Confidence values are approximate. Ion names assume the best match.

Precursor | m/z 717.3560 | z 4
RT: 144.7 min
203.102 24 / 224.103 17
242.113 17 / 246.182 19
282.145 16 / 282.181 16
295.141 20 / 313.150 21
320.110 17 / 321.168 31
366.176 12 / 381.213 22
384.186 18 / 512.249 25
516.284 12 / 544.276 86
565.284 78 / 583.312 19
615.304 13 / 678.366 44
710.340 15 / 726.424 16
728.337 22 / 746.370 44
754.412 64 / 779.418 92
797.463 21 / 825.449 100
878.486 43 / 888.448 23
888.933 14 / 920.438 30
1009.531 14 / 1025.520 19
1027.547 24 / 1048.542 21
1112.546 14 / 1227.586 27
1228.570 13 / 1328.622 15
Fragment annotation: 246.182 y2, 565.284 y5, 678.366 y6, 779.418 y7, 878.486 y8, 1025.520 y9, 1112.546 y10, 1227.586 y11, 1328.622 y12, 920.438 y18^2, 203.102 b2, 583.312 b6, 746.370 b7, 1027.547 b10, 381.213 y7-18^2, 282.145 b3-18, 1009.531 b10-18, 224.103 int. PGS-18, 242.113 int. PGS, 282.181 int. PLA, 313.150 int. APGS, 320.110 int. LGC[+45.9877], 384.186 int. PGSAA, 512.249 int. PGSAAQ, 544.276 int. PPSVY
Leading candidate: TTPPSVYPLAPGSAAQTN[+0.9840]SM[+15.9949]VTLGC[+45.9877]LVK
How sure: 0.85
Runners-up: something unlisted (prob. 0.15)
Calculated mass: 2865.3962 Da; Mass error: -0.5 ppm; Intensity explained: 66%; Order not fixed by the main ion series: P3-V6, P8-A10, P11-Q16, G24-L26, V27-K28

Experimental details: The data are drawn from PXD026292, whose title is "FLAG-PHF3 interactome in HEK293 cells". Sampled organism(s): Homo sapiens. Experimental condition: strain: HEK293T; material: cells (anti-FLAG immunoprecipitate); time: 48 h after transfection; extract: glycine eluate, trypsin digest. Digestion of the proteins employed trypsin. Measured on Q Exactive (HCD).